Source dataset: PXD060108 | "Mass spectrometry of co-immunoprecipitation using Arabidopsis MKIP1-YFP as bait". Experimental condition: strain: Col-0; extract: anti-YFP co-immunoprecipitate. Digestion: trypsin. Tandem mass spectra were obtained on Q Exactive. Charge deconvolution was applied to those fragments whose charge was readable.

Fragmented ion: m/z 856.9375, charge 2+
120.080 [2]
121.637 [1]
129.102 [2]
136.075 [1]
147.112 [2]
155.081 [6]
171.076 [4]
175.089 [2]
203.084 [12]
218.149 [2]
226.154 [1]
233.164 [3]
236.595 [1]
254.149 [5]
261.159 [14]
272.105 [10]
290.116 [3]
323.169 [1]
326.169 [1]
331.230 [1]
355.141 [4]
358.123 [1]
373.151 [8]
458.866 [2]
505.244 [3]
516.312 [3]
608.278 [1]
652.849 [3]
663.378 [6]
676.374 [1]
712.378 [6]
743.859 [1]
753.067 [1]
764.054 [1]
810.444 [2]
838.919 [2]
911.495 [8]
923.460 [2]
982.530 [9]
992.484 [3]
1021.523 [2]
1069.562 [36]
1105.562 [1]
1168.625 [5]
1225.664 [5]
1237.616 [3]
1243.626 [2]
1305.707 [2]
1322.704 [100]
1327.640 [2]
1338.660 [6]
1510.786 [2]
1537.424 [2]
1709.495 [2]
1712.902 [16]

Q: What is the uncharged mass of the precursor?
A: The neutral mass is 1711.860 Da, from (m/z − 1.00728) × 2.

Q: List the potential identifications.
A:
1. MASTPGVSATFFNALAK, 99%

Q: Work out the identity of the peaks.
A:
1322.704 → y13
1069.562 → y10
203.084 → b2
272.105 → b3-H2O
982.530 → y9
373.151 → b4-H2O
911.495 → y8
712.378 → y14^2+
155.081 → internal PG
663.378 → y6
254.149 → internal PGV
1168.625 → y11
652.849 → y13-H2O^2+
290.116 → b3
516.312 → y5
147.112 → y1
810.444 → y7
175.089 → a2
120.080 → imm F
218.149 → y2
1510.786 → y15
129.102 → y1-H2O
331.230 → y3

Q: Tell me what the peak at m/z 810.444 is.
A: The peak at m/z 810.444 comes from y7, that is, the last 7 residues (FFNALAK), charge 1+.